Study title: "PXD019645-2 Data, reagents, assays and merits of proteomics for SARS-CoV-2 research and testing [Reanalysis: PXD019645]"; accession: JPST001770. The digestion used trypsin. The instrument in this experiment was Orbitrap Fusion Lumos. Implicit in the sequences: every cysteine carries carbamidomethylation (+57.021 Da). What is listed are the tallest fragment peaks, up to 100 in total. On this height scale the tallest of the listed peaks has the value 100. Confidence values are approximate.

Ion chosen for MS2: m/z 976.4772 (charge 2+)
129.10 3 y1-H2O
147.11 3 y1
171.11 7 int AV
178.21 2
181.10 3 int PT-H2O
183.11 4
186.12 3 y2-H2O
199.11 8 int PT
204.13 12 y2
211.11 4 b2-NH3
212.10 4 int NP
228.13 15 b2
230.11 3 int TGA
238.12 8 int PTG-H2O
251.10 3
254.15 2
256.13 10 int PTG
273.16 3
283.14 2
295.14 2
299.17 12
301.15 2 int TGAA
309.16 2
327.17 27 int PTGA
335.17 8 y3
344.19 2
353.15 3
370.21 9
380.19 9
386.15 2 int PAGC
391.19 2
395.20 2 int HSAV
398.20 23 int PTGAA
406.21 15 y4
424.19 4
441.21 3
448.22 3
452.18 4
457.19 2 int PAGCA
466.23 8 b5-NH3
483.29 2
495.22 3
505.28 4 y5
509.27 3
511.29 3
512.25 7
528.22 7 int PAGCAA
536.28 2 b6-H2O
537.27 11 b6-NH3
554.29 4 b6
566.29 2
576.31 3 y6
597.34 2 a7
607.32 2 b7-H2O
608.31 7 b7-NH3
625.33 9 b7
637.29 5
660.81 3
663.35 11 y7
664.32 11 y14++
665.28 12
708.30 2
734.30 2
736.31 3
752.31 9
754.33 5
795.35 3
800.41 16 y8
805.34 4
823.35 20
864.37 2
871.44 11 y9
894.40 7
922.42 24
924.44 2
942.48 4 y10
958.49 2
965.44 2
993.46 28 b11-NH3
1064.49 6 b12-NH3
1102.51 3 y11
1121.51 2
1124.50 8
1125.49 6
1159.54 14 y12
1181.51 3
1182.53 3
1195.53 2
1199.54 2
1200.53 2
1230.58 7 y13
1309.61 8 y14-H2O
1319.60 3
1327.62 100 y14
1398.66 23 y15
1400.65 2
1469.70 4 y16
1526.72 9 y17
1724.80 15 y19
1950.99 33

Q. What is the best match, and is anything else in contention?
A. {"LNPTGAAPAGCAAHSAVAMGK": "99%"}

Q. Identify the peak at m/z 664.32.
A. The peak at m/z 664.32 is y14++: the last 14 residues (PAGCAAHSAVAMGK), charge 2+.

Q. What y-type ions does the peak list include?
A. y1, y2, y3, y4, y5, y6, y7, y8, y9, y10, y11, y12, y13, y14, y15, y16, y17 and y19.

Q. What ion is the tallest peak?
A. mz=1327.62; ion=y14; description=the last 14 residues (PAGCAAHSAVAMGK), charge 1+

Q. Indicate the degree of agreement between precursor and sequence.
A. The calculated value is m/z 976.4775, and the resulting error is -0.3 ppm.